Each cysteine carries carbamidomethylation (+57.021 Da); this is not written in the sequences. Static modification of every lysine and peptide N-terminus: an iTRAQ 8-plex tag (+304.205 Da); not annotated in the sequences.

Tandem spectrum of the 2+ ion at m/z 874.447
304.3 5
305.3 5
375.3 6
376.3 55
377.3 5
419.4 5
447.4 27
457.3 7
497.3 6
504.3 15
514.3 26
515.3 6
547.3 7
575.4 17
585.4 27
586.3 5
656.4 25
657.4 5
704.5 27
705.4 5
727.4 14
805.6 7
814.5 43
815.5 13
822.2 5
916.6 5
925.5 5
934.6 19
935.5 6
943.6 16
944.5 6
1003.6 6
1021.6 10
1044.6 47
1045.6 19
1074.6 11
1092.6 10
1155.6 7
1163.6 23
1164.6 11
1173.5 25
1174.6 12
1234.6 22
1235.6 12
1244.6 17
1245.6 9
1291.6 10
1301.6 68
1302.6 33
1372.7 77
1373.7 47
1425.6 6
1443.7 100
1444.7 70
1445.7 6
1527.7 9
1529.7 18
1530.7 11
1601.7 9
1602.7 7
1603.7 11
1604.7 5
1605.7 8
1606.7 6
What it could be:
- AAGAETESAAAGPQGR: 99%
PTMs: only the fixed ones | Formula: C64[13C]7H118N23[15N]O27 | Explained intensity: 75% | Backbone bonds with an ion: 12 of 15 | Precursor neutral mass: 1746.879 Da | Order not fixed by the main ion series: P13-R16
Fragment ions:
376.3	b1
377.3	b1 isotope
419.4	a2
447.4	b2
457.3	y4
497.3	y5-NH3
504.3	b3
514.3	y5
515.3	y5 isotope
547.3	a4
575.4	b4
585.4	y6
586.3	y6 isotope
656.4	y7
657.4	y7 isotope
704.5	b5
705.4	b5 isotope
727.4	y8
805.6	b6
814.5	y9
815.5	y9 isotope
916.6	b7-H2O
925.5	y10-H2O
934.6	b7
935.5	b7 isotope
943.6	y10
944.5	y10 isotope
1003.6	b8-H2O
1021.6	b8
1044.6	y11
1045.6	y11 isotope
1074.6	b9-H2O
1092.6	b9
1155.6	y12-H2O
1163.6	b10
1164.6	b10 isotope
1173.5	y12
1174.6	y12 isotope
1234.6	b11
1235.6	b11 isotope
1244.6	y13
1245.6	y13 isotope
1291.6	b12
1301.6	y14
1302.6	y14 isotope
1372.7	y15
1373.7	y15 isotope

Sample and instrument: This sample is of Rattus rattus origin. Sample conditions: material: INS-1E insulinoma cells; strain: INS-1E. Digestion: trypsin. The measurements used LTQ Orbitrap Velos as the mass spectrometer and CID for fragmentation. The fragment scans are low resolution (about ±0.5 m/z).